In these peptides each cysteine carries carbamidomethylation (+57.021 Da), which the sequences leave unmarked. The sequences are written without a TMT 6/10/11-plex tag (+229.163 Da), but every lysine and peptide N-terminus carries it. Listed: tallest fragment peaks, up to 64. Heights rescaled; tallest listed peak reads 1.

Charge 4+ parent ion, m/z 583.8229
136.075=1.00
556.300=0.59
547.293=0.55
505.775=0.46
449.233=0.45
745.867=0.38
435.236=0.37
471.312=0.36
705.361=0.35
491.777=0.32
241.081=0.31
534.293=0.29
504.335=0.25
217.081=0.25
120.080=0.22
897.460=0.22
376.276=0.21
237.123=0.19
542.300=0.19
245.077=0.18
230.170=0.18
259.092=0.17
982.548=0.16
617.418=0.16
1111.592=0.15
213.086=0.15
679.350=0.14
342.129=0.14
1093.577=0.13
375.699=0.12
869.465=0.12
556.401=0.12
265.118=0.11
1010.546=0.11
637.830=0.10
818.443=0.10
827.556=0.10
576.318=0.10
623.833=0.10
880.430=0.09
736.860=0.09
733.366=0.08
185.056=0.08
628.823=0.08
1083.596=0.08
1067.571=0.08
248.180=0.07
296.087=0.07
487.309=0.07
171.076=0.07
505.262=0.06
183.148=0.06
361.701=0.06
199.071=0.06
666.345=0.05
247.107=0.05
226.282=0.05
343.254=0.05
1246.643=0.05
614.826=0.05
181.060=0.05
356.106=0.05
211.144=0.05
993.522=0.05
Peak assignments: y1 = 376.276, y2 = 504.335, y3 = 617.418, y5 = 827.556, b4 = 576.318, b5 = 705.361, b6 = 818.443, y2-NH3 = 487.309, tag ion = 230.170
Proposed sequence: TSSAELSTSAPDEPLLQK
Conf.: 90%
Explained intensity: 14% | Organism: Homo sapiens | Observed mass: 2331.262 Da | Residues whose order the peaks leave open: T1-A4, S7-E13, P14-L15

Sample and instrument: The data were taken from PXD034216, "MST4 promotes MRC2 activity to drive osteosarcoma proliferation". Source species: Homo sapiens. Protease for the digest: trypsin. Setup: Orbitrap Fusion, HCD.